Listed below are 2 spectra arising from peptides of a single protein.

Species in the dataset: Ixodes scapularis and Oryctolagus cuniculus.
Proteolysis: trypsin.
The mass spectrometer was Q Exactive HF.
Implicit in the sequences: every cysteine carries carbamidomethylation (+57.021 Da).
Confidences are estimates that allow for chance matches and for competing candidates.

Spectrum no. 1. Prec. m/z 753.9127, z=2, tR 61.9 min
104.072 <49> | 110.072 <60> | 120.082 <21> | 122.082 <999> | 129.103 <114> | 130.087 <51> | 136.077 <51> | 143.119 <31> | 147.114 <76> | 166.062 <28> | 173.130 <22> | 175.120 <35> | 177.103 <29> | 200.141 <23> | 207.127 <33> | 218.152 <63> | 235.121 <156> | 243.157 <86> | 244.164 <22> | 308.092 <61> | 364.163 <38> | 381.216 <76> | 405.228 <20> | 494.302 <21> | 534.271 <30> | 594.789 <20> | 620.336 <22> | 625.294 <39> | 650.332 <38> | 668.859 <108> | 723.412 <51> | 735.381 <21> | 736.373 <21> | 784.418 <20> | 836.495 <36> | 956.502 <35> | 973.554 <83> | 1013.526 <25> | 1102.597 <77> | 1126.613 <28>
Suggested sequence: GLPHEHLTQIYAK
P(correct): 0.99
Ions assigned:
147.114 y(1)
218.152 y(2)
381.216 y(3)
494.302 y(4)
723.412 y(6)
836.495 y(7)
973.554 y(8)
1102.597 y(9)
620.336 y(10)^2
668.859 y(11)^2
405.228 b(4)
534.271 b(5)
784.418 b(7)
1013.526 b(9)
1126.613 b(10)
129.103 y(1)-H2O
130.087 y(1)-NH3
200.141 y(2)-H2O
143.119 a(2)
364.163 internal PHE
110.072 Imm-H
136.077 Imm-Y

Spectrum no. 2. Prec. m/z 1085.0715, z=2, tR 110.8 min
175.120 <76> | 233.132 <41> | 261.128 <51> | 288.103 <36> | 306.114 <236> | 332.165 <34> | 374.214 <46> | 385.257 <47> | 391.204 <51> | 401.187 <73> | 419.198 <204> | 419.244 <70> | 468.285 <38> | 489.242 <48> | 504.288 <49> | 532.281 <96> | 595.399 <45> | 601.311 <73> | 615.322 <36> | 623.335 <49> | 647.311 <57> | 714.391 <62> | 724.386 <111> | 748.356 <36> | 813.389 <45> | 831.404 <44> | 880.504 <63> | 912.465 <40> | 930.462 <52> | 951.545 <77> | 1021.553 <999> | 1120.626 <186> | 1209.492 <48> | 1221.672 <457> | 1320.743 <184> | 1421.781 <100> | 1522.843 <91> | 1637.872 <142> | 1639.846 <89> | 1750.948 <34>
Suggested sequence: SAM[Oxidation]LIDTTVTVPTVTGFPFR
P(correct): 0.99
Ions assigned:
175.120 y(1)
419.244 y(3)
623.335 y(5)
724.386 y(6)
1021.553 y(9)
1120.626 y(10)
1221.672 y(11)
1320.743 y(12)
1421.781 y(13)
1522.843 y(14)
1637.872 y(15)
1750.948 y(16)
306.114 b(3)
419.198 b(4)
532.281 b(5)
647.311 b(6)
748.356 b(7)
288.103 b(3)-H2O
401.187 b(4)-H2O
468.285 b(5)-CH4SO
831.404 b(8)-H2O
930.462 b(9)-H2O
391.204 a(4)
504.288 a(5)
233.132 internal M[Oxidation]L-CO
261.128 internal M[Oxidation]L
332.165 internal AM[Oxidation]L
374.214 internal M[Oxidation]LI
489.242 internal M[Oxidation]LID

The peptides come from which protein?
Vitellogenin domain-containing protein (IscW_ISCW004526, B7PH02, Ixodes scapularis).

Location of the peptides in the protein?
GLPHEHLTQIYAK (231-243), SAMLIDTTVTVPTVTGFPFR (673-692).

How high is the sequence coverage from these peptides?
The protein has 788 residues and they cover 33 of them (4%).